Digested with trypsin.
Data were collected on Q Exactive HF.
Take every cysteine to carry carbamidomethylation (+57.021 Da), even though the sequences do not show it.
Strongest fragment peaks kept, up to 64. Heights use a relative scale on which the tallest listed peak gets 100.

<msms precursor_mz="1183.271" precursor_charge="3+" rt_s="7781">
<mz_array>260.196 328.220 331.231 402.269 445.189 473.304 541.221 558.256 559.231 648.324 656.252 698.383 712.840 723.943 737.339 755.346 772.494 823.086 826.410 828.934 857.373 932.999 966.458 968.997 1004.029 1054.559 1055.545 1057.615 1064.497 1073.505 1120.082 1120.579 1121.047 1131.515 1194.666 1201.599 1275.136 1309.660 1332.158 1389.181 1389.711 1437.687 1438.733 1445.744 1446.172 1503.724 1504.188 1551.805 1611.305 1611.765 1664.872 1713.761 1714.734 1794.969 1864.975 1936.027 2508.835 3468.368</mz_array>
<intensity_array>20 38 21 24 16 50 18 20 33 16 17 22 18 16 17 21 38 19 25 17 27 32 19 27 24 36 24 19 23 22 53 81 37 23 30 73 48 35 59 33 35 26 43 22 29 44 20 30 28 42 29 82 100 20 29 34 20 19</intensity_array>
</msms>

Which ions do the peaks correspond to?
- 260.20: y2
- 331.23: y3
- 402.27: y4
- 473.30: y5
- 772.49: y8
- 1057.62: y11
- 1194.67: y12
- 1438.73: y14
- 1551.81: y15
- 1864.98: y18
- 933.00: y18++
- 1936.03: y19
- 1004.03: y20++
- 1054.56: y21++
- 1120.08: y22++
- 1201.60: y23++
- 1275.14: y24++
- 1332.16: y25++
- 1445.74: y27++
- 328.22: b3
- 1309.66: b11
- 755.35: b7-NH3
- 1120.58: y22++ isotope

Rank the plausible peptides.
TIISENNLNFYMTAAAELLEDHDAVTVVAAAIK, 99%

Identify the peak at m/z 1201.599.
Identity of m/z 1201.599: y23++ - the last 23 residues (YMTAAAELLEDHDAVTVVAAAIK), charge 2+.